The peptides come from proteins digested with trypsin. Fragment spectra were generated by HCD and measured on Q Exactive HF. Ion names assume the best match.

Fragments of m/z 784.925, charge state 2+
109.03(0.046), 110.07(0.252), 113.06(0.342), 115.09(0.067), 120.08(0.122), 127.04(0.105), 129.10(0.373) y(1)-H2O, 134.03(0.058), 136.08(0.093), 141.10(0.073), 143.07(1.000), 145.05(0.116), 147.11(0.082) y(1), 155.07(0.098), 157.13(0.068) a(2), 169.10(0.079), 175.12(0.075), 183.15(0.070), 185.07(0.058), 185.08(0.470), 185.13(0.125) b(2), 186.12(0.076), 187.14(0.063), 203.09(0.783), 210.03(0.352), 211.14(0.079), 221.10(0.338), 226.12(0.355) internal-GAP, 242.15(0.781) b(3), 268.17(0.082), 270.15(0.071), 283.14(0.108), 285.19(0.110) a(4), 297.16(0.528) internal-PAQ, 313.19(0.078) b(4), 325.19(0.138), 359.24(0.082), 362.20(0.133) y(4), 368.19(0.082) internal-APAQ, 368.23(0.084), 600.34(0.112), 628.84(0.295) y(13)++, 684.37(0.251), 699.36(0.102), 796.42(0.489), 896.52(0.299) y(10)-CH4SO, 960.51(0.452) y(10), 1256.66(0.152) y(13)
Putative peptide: ALGAPAQPM[Oxidation]AAIVAGSK (very likely, 90%)
Mods: oxidation on M9 | Calculated monoisotopic mass: 1567.8392 Da | Bond coverage: 6 of 16 | Observed mass: 1567.835 Da | Stretches of unproven order: A1-L2, P5-Q7, P8-V13, A14-S16